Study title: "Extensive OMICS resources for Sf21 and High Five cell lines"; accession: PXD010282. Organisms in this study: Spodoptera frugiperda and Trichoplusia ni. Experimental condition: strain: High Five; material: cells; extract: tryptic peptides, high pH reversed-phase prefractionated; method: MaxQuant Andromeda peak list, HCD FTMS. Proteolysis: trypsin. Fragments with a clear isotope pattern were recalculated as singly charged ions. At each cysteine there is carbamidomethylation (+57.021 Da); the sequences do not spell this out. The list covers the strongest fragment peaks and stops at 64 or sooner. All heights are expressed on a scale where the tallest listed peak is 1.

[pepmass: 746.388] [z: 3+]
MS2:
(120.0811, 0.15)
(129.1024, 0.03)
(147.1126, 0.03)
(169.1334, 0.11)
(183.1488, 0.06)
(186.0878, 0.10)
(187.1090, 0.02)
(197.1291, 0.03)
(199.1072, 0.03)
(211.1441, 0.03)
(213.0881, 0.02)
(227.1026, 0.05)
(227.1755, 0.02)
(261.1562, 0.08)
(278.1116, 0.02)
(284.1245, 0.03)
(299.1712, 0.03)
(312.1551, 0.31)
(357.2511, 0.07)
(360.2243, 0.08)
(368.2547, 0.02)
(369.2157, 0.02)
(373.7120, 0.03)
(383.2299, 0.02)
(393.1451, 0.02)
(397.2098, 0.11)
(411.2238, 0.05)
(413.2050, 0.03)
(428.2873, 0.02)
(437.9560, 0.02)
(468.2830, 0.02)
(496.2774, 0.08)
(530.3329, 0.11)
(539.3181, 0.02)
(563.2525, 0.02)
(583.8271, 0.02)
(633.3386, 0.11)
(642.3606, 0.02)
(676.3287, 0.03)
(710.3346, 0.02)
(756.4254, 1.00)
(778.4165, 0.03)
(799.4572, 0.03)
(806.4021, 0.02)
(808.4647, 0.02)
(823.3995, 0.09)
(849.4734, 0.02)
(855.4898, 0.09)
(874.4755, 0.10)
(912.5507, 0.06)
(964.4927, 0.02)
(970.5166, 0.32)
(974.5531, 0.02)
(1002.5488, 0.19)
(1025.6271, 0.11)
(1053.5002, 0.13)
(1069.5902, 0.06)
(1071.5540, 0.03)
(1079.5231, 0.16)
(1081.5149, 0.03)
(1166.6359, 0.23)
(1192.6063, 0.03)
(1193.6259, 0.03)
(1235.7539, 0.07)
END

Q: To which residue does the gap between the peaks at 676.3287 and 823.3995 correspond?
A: With a residue mass of 147.0684, phenylalanine (F) matches the gap of 147.0708.

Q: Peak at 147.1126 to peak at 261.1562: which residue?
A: The gap is 114.0436, which matches asparagine (N), residue mass 114.0429.

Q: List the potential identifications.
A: LGINYDFFTPVDVPEGLVNK (0.99)

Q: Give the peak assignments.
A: 120.08 = immonium F; 129.10 = y1-H2O+; 147.11 = y1+; 169.13 = int. PV-CO; 197.13 = int. PV; 199.11 = int. TP; 227.10 = int. PE; 261.16 = y2+; 278.11 = int. NY; 284.12 = int. PEG; 312.16 = int. PVD; 360.22 = y3+; 397.21 = int. PEGL; 411.22 = int. PVDV; 413.21 = int. TPVD; 496.28 = int. PEGLV; 530.33 = y5+; 583.83 = y11++; 676.33 = b6+; 756.43 = y7+; 823.40 = b7+; 855.49 = y8+; 970.52 = y9+; 1053.50 = b9-H2O+; 1069.59 = y10+; 1166.64 = y11+

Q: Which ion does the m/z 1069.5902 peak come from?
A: The annotation at m/z 1069.5902 is y10+, which stands for the last 10 residues (VDVPEGLVNK), charge 1+.

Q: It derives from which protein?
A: MKI67 FHA domain-interacting nucleolar phosphoprotein (LOC113500530, A0A7E5WAD3, Trichoplusia ni), residues 205 to 224.